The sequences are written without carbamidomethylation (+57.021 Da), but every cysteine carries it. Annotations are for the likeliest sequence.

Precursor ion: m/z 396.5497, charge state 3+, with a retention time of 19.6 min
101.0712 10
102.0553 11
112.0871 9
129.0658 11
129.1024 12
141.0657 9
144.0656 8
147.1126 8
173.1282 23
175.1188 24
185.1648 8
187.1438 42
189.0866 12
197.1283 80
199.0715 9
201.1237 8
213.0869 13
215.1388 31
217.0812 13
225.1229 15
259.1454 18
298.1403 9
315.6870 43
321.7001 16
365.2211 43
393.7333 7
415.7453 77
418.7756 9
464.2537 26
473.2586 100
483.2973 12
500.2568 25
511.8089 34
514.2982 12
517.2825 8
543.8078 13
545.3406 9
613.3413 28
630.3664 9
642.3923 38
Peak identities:
175.12 → y1 +R
517.28 → y4 +GRE
259.15 → y4^2
630.37 → y5 +I
315.69 → y5^2
365.22 → y6^2 +V
415.75 → y7^2 +T
473.26 → y8^2 +D
500.26 → y4-NH3
613.34 → y5-NH3
464.25 → y8-H2O^2
225.12 → b2-H2O
102.06 → a1
215.14 → a2
173.13 → int. TV-CO
189.09 → int. DT-CO
199.07 → int. DT-H2O
201.12 → int. TV
217.08 → int. DT
112.09 → immonium R-NH3
Best match: ELDTVIGRER
Conf.: 99%
Elemental formula: C49H86N16O18; Error: -2.8 ppm; Bond coverage: 6 of 9; Order not fixed by the main ion series: E1-L2, G7-E9

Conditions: Biological source: Homo sapiens. Sample conditions: method: Q Exactive, LC-MS/MS. The peptides come from proteins digested with trypsin. Dissociation method: HCD.